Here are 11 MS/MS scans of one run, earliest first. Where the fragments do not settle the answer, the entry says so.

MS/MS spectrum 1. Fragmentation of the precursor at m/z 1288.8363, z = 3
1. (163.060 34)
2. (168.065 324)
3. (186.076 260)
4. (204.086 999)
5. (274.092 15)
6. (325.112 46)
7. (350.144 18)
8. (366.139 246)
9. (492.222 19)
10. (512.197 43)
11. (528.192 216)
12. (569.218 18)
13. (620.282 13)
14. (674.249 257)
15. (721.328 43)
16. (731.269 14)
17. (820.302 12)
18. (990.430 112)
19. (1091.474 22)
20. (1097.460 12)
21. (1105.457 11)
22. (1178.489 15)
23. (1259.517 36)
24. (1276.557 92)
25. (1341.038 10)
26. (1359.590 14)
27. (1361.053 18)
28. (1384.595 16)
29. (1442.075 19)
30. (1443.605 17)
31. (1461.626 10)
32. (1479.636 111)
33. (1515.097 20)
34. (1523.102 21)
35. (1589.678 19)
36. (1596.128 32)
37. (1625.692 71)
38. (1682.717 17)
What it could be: {"NATPGDTGAGC(cam)QK plus an N-glycan near 2588 Da; its composition is open": 0.90}
Peaks accounted for:
| m/z | ion |
|---|---|
| 168.065 | HexNAc-2H2O |
| 186.076 | HexNAc-H2O |
| 204.086 | HexNAc |
| 366.139 | HexHexNAc |
| 492.222 | y(4) |
| 512.197 | HexHexNAcFuc |
| 528.192 | Hex2HexNAc |
| 620.282 | y(6) |
| 721.328 | y(7) |
| 990.430 | y(10) |
| 1091.474 | y(11) |
| 1276.557 | Y0 |
| 1479.636 | Y1 |
| 1625.692 | Y1+Fuc |
| 1682.717 | Y2 |

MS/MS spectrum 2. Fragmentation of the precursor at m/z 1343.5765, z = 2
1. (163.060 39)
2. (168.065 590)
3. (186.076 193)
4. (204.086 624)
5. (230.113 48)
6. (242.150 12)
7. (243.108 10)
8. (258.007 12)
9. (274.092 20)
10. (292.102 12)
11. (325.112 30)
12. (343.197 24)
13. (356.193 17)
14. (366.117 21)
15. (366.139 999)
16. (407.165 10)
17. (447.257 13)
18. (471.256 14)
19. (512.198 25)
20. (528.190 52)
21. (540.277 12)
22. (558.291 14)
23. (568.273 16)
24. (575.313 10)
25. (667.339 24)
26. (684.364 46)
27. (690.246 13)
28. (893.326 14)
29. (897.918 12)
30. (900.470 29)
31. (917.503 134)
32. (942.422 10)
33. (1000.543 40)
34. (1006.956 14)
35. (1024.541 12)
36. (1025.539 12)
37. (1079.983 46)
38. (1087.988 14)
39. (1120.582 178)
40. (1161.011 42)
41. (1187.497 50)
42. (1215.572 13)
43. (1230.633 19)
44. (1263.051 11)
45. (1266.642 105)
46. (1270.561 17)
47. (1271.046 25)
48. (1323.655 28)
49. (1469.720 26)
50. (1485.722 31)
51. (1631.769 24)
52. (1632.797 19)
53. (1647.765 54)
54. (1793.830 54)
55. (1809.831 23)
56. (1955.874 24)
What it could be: {"TQIQNVSK with an N-glycan of about 1769 Da, composition not settled": 0.90}
Peaks accounted for:
| m/z | ion |
|---|---|
| 168.065 | HexNAc-2H2O |
| 186.076 | HexNAc-H2O |
| 204.086 | HexNAc |
| 230.113 | b(2) |
| 242.150 | internal QI |
| 243.108 | internal QN |
| 343.197 | b(3) |
| 356.193 | internal IQN |
| 366.139 | HexHexNAc |
| 447.257 | y(4) |
| 471.256 | b(4) |
| 512.198 | HexHexNAcFuc |
| 528.190 | Hex2HexNAc |
| 558.291 | y(5)-NH3 |
| 568.273 | b(5)-NH3 |
| 575.313 | y(5) |
| 667.339 | b(6)-NH3 |
| 684.364 | b(6) |
| 917.503 | Y0 |
| 1120.582 | Y1 |
| 1266.642 | Y1+Fuc |
| 1323.655 | Y2 |
| 1469.720 | Y2+Fuc |
| 1485.722 | Y3 |
| 1647.765 | Y4 |
| 1809.831 | Y5 |

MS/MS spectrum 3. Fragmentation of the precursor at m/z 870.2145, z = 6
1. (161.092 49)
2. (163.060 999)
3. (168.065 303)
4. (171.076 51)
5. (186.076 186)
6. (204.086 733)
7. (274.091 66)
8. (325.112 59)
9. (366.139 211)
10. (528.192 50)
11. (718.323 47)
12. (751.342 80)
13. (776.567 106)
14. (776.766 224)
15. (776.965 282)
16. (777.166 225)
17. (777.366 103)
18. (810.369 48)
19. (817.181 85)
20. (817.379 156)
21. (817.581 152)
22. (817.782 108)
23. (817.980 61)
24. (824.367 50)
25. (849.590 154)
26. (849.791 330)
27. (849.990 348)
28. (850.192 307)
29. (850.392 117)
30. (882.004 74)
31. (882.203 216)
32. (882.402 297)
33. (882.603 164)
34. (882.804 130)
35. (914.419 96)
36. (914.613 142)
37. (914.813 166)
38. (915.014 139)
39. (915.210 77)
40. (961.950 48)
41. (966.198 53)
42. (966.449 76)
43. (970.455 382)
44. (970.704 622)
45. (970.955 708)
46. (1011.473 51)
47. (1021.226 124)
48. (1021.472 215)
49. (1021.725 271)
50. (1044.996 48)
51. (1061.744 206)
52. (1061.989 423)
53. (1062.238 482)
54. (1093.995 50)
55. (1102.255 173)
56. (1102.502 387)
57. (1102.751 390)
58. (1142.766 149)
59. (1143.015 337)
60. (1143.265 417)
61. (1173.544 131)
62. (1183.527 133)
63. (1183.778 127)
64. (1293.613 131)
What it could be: unassigned

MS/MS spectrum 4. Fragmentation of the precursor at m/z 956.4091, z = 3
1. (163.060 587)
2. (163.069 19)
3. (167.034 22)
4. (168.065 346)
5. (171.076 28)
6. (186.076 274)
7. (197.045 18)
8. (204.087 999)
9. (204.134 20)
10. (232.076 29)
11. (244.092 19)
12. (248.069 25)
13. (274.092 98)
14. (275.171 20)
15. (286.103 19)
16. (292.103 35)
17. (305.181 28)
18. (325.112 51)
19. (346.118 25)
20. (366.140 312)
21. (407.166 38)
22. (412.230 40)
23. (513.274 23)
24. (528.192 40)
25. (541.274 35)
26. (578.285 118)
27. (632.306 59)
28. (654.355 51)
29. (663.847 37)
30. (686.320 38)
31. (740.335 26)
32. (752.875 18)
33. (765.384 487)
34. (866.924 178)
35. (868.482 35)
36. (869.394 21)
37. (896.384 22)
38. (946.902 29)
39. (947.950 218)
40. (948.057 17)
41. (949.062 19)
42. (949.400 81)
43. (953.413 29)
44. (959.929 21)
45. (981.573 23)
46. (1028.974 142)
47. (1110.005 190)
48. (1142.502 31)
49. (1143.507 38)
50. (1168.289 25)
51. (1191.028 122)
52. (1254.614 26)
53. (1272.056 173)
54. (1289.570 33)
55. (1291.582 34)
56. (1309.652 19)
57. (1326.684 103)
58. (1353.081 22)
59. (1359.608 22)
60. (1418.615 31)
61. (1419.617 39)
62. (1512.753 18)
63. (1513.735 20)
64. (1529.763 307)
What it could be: {"C(cam)ANITIIEHQK carrying about 1541 Da of N-glycan of unsettled composition": 0.90}
Peaks accounted for:
| m/z | ion |
|---|---|
| 168.065 | HexNAc-2H2O |
| 186.076 | HexNAc-H2O |
| 204.087 | HexNAc |
| 232.076 | b(2) |
| 275.171 | y(2) |
| 346.118 | b(3) |
| 366.140 | HexHexNAc |
| 412.230 | y(3) |
| 528.192 | Hex2HexNAc |
| 541.274 | y(4) |
| 578.285 | Y2+++ |
| 632.306 | Y3+++ |
| 654.355 | y(5) |
| 663.847 | Y0++ |
| 686.320 | Y4+++ |
| 740.335 | Y5+++ |
| 765.384 | Y1++ |
| 866.924 | Y2++ |
| 868.482 | y(7) |
| 947.950 | Y3++ |
| 981.573 | y(8) |
| 1028.974 | Y4++ |
| 1110.005 | Y5++ |
| 1326.684 | Y0 |
| 1529.763 | Y1 |

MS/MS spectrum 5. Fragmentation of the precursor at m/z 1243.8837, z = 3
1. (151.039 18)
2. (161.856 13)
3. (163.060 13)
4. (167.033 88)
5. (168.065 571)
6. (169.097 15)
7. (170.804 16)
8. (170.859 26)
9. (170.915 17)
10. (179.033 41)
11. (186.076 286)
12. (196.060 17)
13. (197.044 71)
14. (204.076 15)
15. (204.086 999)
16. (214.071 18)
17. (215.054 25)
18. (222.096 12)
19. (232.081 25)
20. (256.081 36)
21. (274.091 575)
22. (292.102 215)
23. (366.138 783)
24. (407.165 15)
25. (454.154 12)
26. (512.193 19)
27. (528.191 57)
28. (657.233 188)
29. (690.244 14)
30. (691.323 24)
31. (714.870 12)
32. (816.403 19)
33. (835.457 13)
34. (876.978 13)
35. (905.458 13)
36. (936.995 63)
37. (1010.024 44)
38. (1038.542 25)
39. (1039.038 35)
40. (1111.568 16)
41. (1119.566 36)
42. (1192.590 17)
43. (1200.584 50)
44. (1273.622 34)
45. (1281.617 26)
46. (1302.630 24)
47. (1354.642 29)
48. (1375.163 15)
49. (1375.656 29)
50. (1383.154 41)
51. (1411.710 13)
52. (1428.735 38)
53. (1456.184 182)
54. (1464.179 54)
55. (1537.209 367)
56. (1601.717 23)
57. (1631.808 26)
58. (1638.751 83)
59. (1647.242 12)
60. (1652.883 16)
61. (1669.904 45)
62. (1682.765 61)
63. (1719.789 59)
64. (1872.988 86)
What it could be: {"KIPAIN(HexNAc4Hex5Fuc1NeuAc1)QTITEANEK": 0.90}
Modifications: an N-glycan of composition HexNAc4Hex5Fuc1NeuAc1 on N6
Peaks accounted for:
| m/z | ion |
|---|---|
| 168.065 | HexNAc-2H2O |
| 169.097 | internal PA |
| 186.076 | HexNAc-H2O |
| 204.086 | HexNAc |
| 274.091 | NeuAc-H2O |
| 292.102 | NeuAc |
| 366.138 | HexHexNAc |
| 512.193 | HexHexNAcFuc |
| 528.191 | Hex2HexNAc |
| 657.233 | HexHexNAcNeuAc |
| 691.323 | y(6) |
| 714.870 | y(13)++ |
| 835.457 | Y0++ |
| 905.458 | y(8) |
| 936.995 | Y1++ |
| 1010.024 | Y1+Fuc++ |
| 1038.542 | Y2++ |
| 1039.038 | Y2++ isotope |
| 1111.568 | Y2+Fuc++ |
| 1119.566 | Y3++ |
| 1200.584 | Y4++ |
| 1281.617 | Y5++ |
| 1411.710 | y(13)-NH3 |
| 1428.735 | y(13) |
| 1669.904 | Y0 |
| 1872.988 | Y1 |

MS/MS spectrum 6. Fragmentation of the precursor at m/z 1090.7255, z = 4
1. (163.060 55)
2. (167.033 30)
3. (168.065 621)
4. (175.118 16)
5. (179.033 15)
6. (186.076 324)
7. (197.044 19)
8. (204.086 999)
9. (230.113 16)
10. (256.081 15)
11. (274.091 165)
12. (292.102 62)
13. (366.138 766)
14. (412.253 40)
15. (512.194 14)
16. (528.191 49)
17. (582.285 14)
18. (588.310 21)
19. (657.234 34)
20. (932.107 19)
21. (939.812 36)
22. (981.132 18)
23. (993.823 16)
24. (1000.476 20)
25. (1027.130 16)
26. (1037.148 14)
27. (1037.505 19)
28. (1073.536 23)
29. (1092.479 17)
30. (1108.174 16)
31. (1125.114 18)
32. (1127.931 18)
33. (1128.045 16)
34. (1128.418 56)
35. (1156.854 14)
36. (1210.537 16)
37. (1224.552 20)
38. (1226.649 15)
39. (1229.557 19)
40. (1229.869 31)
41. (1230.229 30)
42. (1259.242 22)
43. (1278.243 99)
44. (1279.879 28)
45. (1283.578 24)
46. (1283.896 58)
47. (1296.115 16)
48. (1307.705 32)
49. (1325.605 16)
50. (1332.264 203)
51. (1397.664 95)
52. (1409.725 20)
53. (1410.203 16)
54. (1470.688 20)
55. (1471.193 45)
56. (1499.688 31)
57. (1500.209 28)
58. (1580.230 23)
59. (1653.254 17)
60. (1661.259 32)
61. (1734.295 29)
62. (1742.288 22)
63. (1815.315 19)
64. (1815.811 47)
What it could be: no reliable match

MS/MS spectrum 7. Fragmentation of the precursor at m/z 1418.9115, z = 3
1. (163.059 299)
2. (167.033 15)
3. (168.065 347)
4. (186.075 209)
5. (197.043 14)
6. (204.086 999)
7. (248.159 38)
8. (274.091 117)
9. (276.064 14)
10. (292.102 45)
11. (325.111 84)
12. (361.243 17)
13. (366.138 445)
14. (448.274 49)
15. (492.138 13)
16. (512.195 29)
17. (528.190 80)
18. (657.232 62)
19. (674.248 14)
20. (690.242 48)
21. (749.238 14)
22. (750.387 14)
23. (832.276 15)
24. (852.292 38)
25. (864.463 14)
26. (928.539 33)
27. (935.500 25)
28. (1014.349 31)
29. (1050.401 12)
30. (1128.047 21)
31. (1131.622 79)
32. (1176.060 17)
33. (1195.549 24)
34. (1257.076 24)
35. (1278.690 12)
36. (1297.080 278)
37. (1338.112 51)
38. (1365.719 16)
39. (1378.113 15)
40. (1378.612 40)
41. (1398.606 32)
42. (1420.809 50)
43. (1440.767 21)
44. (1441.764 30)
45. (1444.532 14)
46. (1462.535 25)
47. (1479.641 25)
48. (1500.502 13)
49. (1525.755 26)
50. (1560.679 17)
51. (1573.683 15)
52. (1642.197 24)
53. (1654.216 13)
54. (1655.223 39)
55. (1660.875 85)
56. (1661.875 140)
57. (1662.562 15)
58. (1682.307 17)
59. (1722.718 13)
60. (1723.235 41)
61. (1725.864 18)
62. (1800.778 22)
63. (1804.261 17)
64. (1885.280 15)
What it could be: {"TDC(cam)DSSTTSLC(cam)SFPVANVSLTK, glycosylated (about 1865 Da of glycan, composition uncertain)": 0.90}
Peaks accounted for:
| m/z | ion |
|---|---|
| 168.065 | HexNAc-2H2O |
| 186.075 | HexNAc-H2O |
| 204.086 | HexNAc |
| 248.159 | y(2) |
| 276.064 | internal DC(cam) |
| 361.243 | y(3) |
| 366.138 | HexHexNAc |
| 448.274 | y(4) |
| 492.138 | b(4) |
| 528.190 | Hex2HexNAc |
| 749.238 | b(7)-H2O |
| 928.539 | y(9) |
| 1050.401 | b(10)-H2O |
| 1195.549 | Y0++ |
| 1297.080 | Y1++ |
| 1398.606 | Y2++ |
| 1444.532 | b(13)-H2O |
| 1462.535 | b(13) |
| 1479.641 | Y3++ |
| 1560.679 | Y4++ |

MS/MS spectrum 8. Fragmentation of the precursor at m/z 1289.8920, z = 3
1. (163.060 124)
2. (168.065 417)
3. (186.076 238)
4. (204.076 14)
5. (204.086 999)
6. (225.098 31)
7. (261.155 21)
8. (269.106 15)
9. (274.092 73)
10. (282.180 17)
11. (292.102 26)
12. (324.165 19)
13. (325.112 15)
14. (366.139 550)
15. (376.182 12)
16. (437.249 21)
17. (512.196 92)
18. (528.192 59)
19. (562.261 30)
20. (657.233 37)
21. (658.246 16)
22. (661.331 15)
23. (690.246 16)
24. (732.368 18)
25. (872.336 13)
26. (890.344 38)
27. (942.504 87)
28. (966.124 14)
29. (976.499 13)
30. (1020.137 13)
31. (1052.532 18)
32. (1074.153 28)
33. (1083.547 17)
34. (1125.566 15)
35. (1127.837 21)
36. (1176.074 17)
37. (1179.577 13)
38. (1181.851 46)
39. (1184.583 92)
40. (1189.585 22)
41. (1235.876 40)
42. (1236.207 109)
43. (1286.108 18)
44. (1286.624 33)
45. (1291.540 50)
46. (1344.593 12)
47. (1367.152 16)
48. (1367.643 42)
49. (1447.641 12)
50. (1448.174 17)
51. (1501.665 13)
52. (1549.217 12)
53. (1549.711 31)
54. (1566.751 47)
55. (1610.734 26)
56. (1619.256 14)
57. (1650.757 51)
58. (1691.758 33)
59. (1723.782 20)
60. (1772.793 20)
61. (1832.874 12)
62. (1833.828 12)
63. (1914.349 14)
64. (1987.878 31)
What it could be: {"HSVLWNAMIHPLC(cam)NMTLK carrying about 1703 Da of N-glycan of unsettled composition": 0.90}
Peaks accounted for:
| m/z | ion |
|---|---|
| 168.065 | HexNAc-2H2O |
| 186.076 | HexNAc-H2O |
| 204.086 | HexNAc |
| 225.098 | b(2) |
| 324.165 | b(3) |
| 366.139 | HexHexNAc |
| 437.249 | b(4) |
| 528.192 | Hex2HexNAc |
| 976.499 | y(8) |
| 1052.532 | b(9) |
| 1184.583 | Y1++ |
| 1189.585 | b(10) |
| 1286.108 | Y2++ |
| 1367.152 | Y3++ |
| 1367.643 | Y3++ isotope |
| 1448.174 | Y4++ |

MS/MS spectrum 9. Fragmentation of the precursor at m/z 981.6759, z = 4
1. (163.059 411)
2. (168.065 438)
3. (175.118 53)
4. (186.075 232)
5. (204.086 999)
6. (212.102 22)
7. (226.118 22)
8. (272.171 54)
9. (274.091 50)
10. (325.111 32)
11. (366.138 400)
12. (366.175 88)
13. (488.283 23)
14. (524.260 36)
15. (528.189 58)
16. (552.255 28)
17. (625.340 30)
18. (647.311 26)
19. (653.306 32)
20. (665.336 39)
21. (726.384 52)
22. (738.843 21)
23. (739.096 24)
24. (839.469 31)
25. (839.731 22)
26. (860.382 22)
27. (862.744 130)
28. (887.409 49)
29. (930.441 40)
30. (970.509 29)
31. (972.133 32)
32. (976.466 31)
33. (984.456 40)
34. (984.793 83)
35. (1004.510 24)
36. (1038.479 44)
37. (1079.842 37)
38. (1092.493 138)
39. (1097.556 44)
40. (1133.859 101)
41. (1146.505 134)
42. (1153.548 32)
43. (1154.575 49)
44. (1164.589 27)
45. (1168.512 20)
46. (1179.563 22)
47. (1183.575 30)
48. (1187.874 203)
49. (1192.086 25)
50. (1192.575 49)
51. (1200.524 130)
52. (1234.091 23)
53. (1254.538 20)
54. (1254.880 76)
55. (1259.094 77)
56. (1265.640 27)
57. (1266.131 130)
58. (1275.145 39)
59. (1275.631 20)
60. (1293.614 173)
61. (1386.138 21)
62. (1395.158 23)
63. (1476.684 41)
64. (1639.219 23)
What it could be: {"LDHWLMSN(HexNAc2Hex7)SSELMITHALER": 0.90}
Modifications: an N-glycan of composition HexNAc2Hex7 on N8
Peaks accounted for:
| m/z | ion |
|---|---|
| 168.065 | HexNAc-2H2O |
| 175.118 | y(1) |
| 186.075 | HexNAc-H2O |
| 204.086 | HexNAc |
| 366.138 | HexHexNAc |
| 366.175 | b(3) |
| 488.283 | y(4) |
| 524.260 | a(4) |
| 528.189 | Hex2HexNAc |
| 552.255 | b(4) |
| 625.340 | y(5) |
| 647.311 | Y1++++ |
| 665.336 | b(5) |
| 726.384 | y(6) |
| 839.469 | y(7) |
| 862.744 | Y1+++ |
| 930.441 | Y2+++ |
| 970.509 | y(8) |
| 984.456 | Y3+++ |
| 984.793 | Y3+++ isotope |
| 1038.479 | Y4+++ |
| 1092.493 | Y5+++ |
| 1293.614 | Y1++ |
| 1395.158 | Y2++ |

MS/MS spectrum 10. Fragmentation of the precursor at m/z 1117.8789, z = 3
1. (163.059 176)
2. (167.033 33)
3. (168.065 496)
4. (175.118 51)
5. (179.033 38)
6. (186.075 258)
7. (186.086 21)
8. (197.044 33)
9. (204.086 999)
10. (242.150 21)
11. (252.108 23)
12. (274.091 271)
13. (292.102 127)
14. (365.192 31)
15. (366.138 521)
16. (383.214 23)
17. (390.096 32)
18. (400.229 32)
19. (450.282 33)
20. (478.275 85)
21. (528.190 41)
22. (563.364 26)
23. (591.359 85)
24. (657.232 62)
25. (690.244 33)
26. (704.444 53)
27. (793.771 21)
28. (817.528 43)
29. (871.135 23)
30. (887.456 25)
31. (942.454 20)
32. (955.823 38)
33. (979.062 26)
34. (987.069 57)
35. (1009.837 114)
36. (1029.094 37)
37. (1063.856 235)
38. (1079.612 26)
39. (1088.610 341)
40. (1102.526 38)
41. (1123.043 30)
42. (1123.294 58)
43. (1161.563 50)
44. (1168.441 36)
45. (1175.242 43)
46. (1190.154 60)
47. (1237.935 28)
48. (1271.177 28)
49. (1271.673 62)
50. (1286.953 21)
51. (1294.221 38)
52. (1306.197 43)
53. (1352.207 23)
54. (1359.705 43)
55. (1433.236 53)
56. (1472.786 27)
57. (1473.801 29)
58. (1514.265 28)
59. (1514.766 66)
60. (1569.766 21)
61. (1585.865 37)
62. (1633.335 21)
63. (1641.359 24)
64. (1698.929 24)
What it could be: {"ILNHLLLFVNQTLAAHR carrying about 1378 Da of N-glycan of unsettled composition": 0.90}
Peaks accounted for:
| m/z | ion |
|---|---|
| 168.065 | HexNAc-2H2O |
| 175.118 | y(1) |
| 186.075 | HexNAc-H2O |
| 204.086 | HexNAc |
| 252.108 | internal NH |
| 365.192 | internal LNH |
| 366.138 | HexHexNAc |
| 383.214 | y(3) |
| 450.282 | a(4) |
| 478.275 | b(4) |
| 528.190 | Hex2HexNAc |
| 563.364 | a(5) |
| 591.359 | b(5) |
| 704.444 | b(6) |
| 793.771 | Y2+++ |
| 817.528 | b(7) |
| 955.823 | Y5+++ |
| 987.069 | Y0++ |
| 1088.610 | Y1++ |
| 1190.154 | Y2++ |
| 1271.177 | Y3++ |
| 1271.673 | Y3++ isotope |
| 1352.207 | Y4++ |
| 1433.236 | Y5++ |

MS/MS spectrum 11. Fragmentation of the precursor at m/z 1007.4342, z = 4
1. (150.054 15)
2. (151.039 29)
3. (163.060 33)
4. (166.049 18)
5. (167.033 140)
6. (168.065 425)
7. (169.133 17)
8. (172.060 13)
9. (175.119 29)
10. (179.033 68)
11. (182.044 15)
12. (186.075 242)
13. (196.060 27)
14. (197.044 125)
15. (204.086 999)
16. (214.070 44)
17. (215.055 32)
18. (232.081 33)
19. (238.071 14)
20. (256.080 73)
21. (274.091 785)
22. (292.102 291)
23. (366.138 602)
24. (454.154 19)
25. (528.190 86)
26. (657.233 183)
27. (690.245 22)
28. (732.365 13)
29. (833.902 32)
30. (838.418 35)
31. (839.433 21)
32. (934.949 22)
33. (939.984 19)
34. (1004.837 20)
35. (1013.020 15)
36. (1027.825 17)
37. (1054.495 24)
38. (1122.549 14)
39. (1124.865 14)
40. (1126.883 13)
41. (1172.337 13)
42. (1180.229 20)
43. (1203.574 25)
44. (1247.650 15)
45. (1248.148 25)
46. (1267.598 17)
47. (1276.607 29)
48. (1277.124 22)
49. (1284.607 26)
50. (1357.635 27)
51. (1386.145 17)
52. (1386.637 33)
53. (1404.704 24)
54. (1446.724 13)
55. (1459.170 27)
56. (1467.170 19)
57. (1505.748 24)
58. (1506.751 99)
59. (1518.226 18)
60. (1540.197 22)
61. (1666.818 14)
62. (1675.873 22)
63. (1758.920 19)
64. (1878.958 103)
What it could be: {"VLPVN(HexNAc4Hex5Fuc1NeuAc2)VTDYC(cam)QLVR": 0.90}
Modifications: an N-glycan of composition HexNAc4Hex5Fuc1NeuAc2 on N5 and carbamidomethylation on C10
Peaks accounted for:
| m/z | ion |
|---|---|
| 168.065 | HexNAc-2H2O |
| 175.119 | y(1) |
| 186.075 | HexNAc-H2O |
| 204.086 | HexNAc |
| 274.091 | NeuAc-H2O |
| 292.102 | NeuAc |
| 366.138 | HexHexNAc |
| 528.190 | Hex2HexNAc |
| 657.233 | HexHexNAcNeuAc |
| 732.365 | y(12)++ |
| 838.418 | y(6) |
| 939.984 | Y1++ |
| 1013.020 | Y1+Fuc++ |
| 1054.495 | y(8) |
| 1122.549 | Y3++ |
| 1203.574 | Y4++ |
| 1267.598 | y(10) |
| 1284.607 | Y5++ |
| 1675.873 | Y0 |
| 1878.958 | Y1 |

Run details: Proteins digested either in solution (ISD) or by protein aggregation capture (PAC); optional plasma pretreatments coded SMSC and RPR; LC-MS/MS proteomics. Protein cleavage by trypsin. These are HCD spectra.